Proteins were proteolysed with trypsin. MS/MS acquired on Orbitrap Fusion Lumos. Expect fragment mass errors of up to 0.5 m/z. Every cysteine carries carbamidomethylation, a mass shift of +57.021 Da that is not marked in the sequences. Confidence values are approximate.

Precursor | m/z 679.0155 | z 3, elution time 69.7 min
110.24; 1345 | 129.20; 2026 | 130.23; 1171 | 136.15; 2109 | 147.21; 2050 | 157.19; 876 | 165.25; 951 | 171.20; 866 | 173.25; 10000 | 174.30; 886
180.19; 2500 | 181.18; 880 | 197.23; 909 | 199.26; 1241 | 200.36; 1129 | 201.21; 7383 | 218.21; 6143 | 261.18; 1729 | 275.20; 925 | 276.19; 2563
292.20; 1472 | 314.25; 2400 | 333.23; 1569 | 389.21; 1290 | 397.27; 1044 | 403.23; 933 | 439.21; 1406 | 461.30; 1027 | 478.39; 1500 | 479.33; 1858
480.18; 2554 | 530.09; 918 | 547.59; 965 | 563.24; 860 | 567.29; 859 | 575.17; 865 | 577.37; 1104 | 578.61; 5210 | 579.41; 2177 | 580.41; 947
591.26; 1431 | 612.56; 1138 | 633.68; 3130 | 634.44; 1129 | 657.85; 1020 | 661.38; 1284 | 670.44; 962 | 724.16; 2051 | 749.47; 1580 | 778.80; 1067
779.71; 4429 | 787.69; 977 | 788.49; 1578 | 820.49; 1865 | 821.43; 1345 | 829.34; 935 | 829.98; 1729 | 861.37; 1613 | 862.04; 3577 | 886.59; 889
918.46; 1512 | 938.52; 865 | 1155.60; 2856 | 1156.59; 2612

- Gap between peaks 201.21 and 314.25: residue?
  The residue matching the gap of 113.04 is leucine or isoleucine (L/I), residue mass 113.08.

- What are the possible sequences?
  SLIM[Oxidation]QYQPTHAAVVFDAK (high)

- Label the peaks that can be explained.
  - a(2), 173.25
- b(2), 201.21
- y(2), 218.21
- y(11)^2, 578.61
- y(11), 1155.60
- y(11)+i, 1156.59
- y(4), 480.18
- b(3), 314.25
- Y immonium, 136.15
- y(13)^2, 724.16
- y(1), 147.21
- y(8), 820.49
- y(9)^2, 479.33
- y(15)^2, 861.37
- y(7), 749.47
- y(3), 333.23
- y(6)-NH3, 661.38
- b(4), 461.30
- b(12)-H2O^2, 670.44
- y(10)^2, 530.09

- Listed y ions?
  y1, y2, y3, y4, y7, y8, y9, y10, y11, y13 and y15.

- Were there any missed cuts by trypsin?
  None.